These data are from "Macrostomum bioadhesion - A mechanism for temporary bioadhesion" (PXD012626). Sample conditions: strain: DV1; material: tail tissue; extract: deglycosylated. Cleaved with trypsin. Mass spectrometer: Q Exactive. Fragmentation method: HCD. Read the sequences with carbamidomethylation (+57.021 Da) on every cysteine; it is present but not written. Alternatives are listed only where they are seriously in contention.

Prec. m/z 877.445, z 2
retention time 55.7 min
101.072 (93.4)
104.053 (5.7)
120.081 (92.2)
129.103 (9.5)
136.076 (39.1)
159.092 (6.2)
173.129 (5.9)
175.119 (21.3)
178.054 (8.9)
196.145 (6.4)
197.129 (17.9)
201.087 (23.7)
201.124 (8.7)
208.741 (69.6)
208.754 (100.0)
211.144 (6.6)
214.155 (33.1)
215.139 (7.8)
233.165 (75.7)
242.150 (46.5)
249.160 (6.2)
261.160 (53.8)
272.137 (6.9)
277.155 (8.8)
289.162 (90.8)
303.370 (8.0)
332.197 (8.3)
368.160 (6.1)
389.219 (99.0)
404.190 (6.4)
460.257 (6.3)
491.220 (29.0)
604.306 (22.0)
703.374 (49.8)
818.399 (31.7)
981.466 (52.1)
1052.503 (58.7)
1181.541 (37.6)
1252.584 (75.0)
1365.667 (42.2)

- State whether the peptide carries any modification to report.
  None.

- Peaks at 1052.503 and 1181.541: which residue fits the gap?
  Difference 129.038, in line with glutamate (E) (residue mass 129.043).

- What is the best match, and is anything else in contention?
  {"FLQIAEAYDVLSDNR": "confident"}

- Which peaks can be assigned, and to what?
  101.072 = imm. Q, 120.081 = imm. F, 136.076 = imm. Y, 173.129 = int. LS-CO, 175.119 = y1, 201.087 = int. AE, 201.124 = int. LS, 214.155 = int. LQ-CO, 233.165 = a2, 242.150 = int. LQ, 261.160 = b2, 272.137 = y2-NH3, 289.162 = y2, 389.219 = b3, 404.190 = y3, 491.220 = y4, 604.306 = y5, 703.374 = y6, 818.399 = y7, 981.466 = y8, 1052.503 = y9, 1181.541 = y10, 1252.584 = y11, 1365.667 = y12

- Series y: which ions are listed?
  y1, y2, y3, y4, y5, y6, y7, y8, y9, y10, y11 and y12.

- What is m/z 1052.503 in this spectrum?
  Peak m/z 1052.503 -> y9: the last 9 residues (AYDVLSDNR), charge 1+.

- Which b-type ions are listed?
  b2 and b3.